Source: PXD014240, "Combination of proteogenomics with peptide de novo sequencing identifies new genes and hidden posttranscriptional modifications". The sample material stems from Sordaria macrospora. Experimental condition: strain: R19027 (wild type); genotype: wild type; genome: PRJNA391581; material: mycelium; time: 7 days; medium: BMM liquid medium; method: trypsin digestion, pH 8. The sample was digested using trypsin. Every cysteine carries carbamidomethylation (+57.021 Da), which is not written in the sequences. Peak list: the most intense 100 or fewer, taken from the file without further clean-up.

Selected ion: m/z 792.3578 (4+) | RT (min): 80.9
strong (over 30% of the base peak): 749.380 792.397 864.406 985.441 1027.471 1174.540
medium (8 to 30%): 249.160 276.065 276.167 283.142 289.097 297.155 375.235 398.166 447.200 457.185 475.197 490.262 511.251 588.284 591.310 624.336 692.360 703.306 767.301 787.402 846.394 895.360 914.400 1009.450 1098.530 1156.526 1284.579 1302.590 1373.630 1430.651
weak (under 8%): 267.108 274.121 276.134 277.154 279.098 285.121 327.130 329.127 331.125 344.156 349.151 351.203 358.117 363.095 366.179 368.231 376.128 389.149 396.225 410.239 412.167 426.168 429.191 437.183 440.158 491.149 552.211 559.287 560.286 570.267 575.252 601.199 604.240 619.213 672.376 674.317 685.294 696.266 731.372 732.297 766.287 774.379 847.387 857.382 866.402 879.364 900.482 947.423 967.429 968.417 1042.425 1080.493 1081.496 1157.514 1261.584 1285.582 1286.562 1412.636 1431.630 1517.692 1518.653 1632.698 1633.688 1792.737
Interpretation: GACSVIDPNAIYLCDSGAQFYDGTTDVTR, probability 99%
Mods: only the fixed ones
Matched intensity: 76%
Backbone bonds with an ion: 24 of 28
Species: Sordaria macrospora
Measured neutral mass: 3165.402 Da
Fragment ions: 249.160 (internal IY-CO), 274.121 (internal LC), 276.065 (internal CD), 276.134 (internal QF), 276.167 (y_2), 277.154 (internal IY), 279.098 (internal YD), 283.142 (internal PNA), 289.097 (b_3), 327.130 (internal DPN), 331.125 (internal DSGA), 344.156 (internal SGAQ), 358.117 (b_4-H2O), 363.095 (internal CDS), 375.235 (y_3), 376.128 (b_4), 389.149 (internal LCD), 396.225 (internal PNAI), 398.166 (internal DPNA), 426.168 (internal FYD), 437.183 (internal YLC), 447.200 (a_5), 457.185 (b_5-H2O), 475.197 (b_5), 490.262 (y_4), 552.211 (internal YLCD), 559.287 (internal PNAIY), 560.286 (a_6), 570.267 (b_6-H2O), 588.284 (b_6), 591.310 (y_5), 672.376 (internal PNAIYL), 685.294 (b_7-H2O), 692.360 (y_6), 703.306 (b_7), 731.372 (y_7-H2O), 749.380 (y_7), 846.394 (y_8-H2O), 864.406 (y_8), 914.400 (b_9), 967.429 (b_10-H2O), 968.417 (b_10-NH3), 985.441 (b_10), 1009.450 (y_9-H2O), 1027.471 (y_9), 1098.530 (b_11), 1156.526 (y_10-H2O), 1157.514 (y_10-NH3), 1174.540 (y_10), 1261.584 (b_12), 1284.579 (y_11-H2O), 1285.582 (y_11-H2O isotope), 1302.590 (y_11), 1373.630 (y_12), 1412.636 (y_13-H2O), 1430.651 (y_13), 1517.692 (y_14), 1632.698 (y_15), 1792.737 (y_16)